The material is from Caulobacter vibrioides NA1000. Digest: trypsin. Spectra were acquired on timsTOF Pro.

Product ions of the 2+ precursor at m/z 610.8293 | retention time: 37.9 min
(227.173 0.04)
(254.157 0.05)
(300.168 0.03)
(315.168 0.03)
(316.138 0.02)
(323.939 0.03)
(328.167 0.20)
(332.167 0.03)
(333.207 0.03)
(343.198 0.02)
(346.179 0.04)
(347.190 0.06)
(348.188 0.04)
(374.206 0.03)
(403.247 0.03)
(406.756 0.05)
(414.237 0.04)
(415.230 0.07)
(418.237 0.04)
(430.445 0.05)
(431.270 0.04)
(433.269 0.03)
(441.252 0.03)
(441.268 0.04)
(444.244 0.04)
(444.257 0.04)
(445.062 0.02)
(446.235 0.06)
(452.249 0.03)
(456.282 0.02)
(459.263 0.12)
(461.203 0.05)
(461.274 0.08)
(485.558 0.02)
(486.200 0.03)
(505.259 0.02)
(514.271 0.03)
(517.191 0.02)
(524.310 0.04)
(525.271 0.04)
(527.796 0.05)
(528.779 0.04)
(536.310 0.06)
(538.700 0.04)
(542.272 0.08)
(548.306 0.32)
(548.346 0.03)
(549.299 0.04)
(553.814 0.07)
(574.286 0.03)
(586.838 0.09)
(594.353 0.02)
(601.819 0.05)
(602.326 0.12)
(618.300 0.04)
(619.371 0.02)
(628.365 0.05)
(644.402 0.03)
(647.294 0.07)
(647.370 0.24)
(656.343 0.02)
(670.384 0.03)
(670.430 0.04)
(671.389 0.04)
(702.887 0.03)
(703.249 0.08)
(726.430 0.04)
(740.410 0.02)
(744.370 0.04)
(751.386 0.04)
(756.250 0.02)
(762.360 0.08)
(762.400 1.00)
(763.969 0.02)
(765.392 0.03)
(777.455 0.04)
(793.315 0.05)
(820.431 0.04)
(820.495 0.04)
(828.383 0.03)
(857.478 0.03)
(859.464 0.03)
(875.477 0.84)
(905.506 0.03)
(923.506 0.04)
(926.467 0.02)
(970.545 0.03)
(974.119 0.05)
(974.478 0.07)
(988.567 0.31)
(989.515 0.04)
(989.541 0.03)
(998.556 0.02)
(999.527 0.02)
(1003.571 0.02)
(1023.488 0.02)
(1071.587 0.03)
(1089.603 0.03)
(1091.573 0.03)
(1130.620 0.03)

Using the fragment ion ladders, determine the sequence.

Precursor neutral mass is 1219.644 Da (m/z 610.8293, charge state 2+).

In the y series, reading runs from the C-terminus and begins at water plus a proton (19.018):
y 333.207: +314.189 = perhaps K + W (order unknown)
y 461.274: +128.067 = Q
y 548.306: +87.032 = S
y 647.370: +99.064 = V
y 762.400: +115.030 = D
y 875.477: +113.077 = L/I
y 988.567: +113.090 = L/I
y 1089.603: +101.036 = T
Delta (MH+ - last y): 131.05 = M

b ladder from the N-terminus, baseline proton = 1.007:
b 346.179: +345.172 = an unresolved gap
b 459.263: +113.084 = L/I
b 574.286: +115.023 = D

Sequence with mass gaps: MTLLDVSQ<314.189>. I and L are not distinguished.

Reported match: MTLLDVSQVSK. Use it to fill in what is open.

314.189 = VSK (calculated 314.195)
Peptide mass: 1219.648 Da (calculated).

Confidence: near certain
Fragment ions: 762.400 is y7, 875.477 is y8, 548.306 is y5, 988.567 is y9, 647.370 is y6, 328.167 is b3-H2O, 602.326 is precursor-NH3^2+, 459.263 is b4, 461.274 is y4, 536.310 is y10-H2O^2+, 601.819 is precursor-H2O^2+, 227.173 is internal LL, 346.179 is b3, 431.270 is a4, 444.244 is y4-NH3, 441.268 is internal LLDV, 414.237 is internal VSQV, 315.168 is internal VSQ, 1089.603 is y10, 574.286 is b5, 1071.587 is y10-H2O, 441.252 is b4-H2O, 333.207 is y3, 970.545 is y9-H2O, 857.478 is y8-H2O